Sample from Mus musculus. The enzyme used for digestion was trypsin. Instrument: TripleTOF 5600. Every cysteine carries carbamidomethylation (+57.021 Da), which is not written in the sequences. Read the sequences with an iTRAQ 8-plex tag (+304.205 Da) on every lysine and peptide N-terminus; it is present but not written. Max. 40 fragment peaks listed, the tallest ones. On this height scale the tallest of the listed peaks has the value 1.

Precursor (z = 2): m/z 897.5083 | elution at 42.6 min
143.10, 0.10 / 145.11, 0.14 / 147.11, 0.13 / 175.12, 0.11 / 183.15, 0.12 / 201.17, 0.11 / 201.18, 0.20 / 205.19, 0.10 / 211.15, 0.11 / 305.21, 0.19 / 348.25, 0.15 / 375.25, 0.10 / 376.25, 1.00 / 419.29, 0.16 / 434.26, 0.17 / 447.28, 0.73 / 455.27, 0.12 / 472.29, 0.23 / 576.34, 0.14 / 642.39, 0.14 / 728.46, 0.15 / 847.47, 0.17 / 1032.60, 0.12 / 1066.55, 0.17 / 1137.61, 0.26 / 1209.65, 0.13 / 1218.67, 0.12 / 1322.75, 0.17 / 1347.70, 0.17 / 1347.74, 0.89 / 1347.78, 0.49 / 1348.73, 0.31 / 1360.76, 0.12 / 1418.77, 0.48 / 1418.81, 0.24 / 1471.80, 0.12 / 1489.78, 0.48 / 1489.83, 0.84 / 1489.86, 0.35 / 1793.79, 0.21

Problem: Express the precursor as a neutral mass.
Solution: Result 1793.002 Da; calc: (m/z − 1.00728) × 2.

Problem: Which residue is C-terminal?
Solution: It is arginine (R).

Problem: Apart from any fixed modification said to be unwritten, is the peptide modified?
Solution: No, nothing to report.

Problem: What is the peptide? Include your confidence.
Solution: AAPLAGFGYGLPISR (prob. 0.99)

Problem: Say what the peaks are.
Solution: y1 at 175.12, a1 at 348.25, b1 at 376.25, a2 at 419.29, b2 at 447.28, y4-NH3 at 455.27, y4 at 472.29, y6 at 642.39, b5 at 728.46, y10 at 1066.55, y11 at 1137.61, b10 at 1209.65, b11 at 1322.75, y13 at 1347.74, y14 at 1418.77